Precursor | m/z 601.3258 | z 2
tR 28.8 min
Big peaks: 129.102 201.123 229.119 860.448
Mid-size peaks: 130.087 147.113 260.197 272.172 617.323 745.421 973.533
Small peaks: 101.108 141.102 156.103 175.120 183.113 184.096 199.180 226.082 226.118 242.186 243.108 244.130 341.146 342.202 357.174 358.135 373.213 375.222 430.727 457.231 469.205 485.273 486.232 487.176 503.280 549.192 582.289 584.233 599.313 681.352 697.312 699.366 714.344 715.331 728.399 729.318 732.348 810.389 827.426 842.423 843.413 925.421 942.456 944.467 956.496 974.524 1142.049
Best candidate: DLIDKNQDLK (prob. 0.99)
Molecular formula: C51H88N14O19
Monoisotopic mass: 1200.6350 Da
Precursor error: +1.7 ppm
Matched intensity: 83%
Bonds covered: 8 of 9
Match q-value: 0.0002
Peak labels: [(147.113, "y1 +K"), (260.197, "y2 +L"), (375.222, "y3 +D"), (503.280, "y4 +Q"), (617.323, "y5 +N"), (745.421, "y6 +K"), (373.213, "y6²⁺"), (860.448, "y7 +D"), (430.727, "y7²⁺"), (973.533, "y8 +I"), (229.119, "b2 +DL"), (342.202, "b3 +I"), (457.231, "b4 +D"), (699.366, "b6 +KN"), (827.426, "b7 +Q"), (942.456, "b8 +D"), (129.102, "y1-H2O"), (130.087, "y1-NH3"), (242.186, "y2-H2O"), (485.273, "y4-H2O"), (599.313, "y5-H2O"), (728.399, "y6-NH3"), (843.413, "y7-NH3"), (956.496, "y8-NH3"), (681.352, "b6-H2O"), (925.421, "b8-NH3"), (201.123, "a2"), (243.108, "int. NQ"), (244.130, "int. DK"), (357.174, "int. QDL"), (358.135, "int. NQD"), (486.232, "int. DKNQ"), (101.108, "K immonium")]

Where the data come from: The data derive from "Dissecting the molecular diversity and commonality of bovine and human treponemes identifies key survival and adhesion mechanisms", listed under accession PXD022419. Recorded for this sample: organism: Treponema pedis; material: cell pellet. Digestion: trypsin. Run on Q Exactive.